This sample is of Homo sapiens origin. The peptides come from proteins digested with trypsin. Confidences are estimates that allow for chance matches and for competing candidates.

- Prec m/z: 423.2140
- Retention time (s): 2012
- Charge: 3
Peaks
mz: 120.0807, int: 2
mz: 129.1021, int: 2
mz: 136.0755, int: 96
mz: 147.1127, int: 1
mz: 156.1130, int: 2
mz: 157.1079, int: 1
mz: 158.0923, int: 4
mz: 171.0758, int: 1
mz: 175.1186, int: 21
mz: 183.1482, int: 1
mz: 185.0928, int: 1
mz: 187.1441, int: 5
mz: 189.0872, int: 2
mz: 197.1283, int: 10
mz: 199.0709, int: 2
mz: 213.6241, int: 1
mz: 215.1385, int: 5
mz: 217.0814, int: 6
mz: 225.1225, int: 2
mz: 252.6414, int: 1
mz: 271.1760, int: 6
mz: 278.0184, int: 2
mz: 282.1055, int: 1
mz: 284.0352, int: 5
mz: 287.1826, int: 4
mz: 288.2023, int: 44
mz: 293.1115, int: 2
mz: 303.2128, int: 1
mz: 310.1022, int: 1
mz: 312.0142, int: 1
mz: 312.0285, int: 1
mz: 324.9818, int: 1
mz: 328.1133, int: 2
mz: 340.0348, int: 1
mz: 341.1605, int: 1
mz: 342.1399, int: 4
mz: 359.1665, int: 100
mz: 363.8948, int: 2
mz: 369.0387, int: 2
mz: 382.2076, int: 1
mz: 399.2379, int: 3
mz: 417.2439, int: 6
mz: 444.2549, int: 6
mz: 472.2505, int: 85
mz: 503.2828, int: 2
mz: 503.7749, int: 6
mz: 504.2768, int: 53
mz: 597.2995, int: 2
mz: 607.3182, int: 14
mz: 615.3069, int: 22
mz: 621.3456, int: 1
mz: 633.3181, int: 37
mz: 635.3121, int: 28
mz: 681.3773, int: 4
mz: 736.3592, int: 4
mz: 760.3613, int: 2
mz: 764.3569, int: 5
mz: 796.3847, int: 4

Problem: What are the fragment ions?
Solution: 175.1186: y1 +R, 288.2023: y2 +L, 417.2439: y3 +E, 504.2768: y4 +S, 252.6414: y4^2, 633.3181: y5 +E, 796.3847: y6 +Y, 359.1665: b3 +RSD, 472.2505: b4 +L, 635.3121: b5 +Y, 764.3569: b6 +E, 157.1079: y1-H2O, 158.0923: y1-NH3, 271.1760: y2-NH3, 399.2379: y3-H2O, 615.3069: y5-H2O, 342.1399: b3-NH3, 444.2549: a4, 607.3182: a5, 736.3592: a6, 189.0872: int. ES-CO, 199.0709: int. ES-H2O, 217.0814: int. ES, 293.1115: int. YE, 136.0755: Y immonium

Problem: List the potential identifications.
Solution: RSDLYESELR, firm